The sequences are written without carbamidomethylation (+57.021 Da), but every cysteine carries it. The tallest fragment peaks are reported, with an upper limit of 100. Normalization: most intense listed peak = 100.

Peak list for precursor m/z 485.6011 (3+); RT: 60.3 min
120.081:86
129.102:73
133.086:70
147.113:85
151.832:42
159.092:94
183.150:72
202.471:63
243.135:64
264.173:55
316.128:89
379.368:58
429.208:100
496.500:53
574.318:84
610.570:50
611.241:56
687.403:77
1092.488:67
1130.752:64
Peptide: WELEIPLEQGIK
Conf.: highly likely
PTMs: none
Molecular formula: C68H107N15O20
Theoretical neutral mass: 1453.7817 Da
Precursor mass error: -0.1 ppm
Bonds covered: 5 of 11
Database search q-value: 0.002
Precursor neutral mass: 1453.781 Da
Order not fixed by the main ion series: W1-E2, E4-P6, E8-I11
Assignments: 147.11 is y1 | 574.32 is y5 | 687.40 is y6 | 316.13 is b2 | 429.21 is b3 | 129.10 is y1-H2O | 159.09 is W immonium

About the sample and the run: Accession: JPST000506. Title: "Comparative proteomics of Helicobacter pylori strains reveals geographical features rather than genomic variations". The study profiles the whole proteomes of 7 Helicobacter pylori strains by LC-MS/MS. It searches the data against a non-redundant tryptic peptide database built from 52 sequenced H. pylori genomes, so that strains without a sequenced genome can also be analysed. Strains are clustered by proteome profile and compared with genome-based clustering, and phosphorylation sites are identified. Experimental condition: organism: Helicobacter pylori. Enzyme used for proteolysis: trypsin.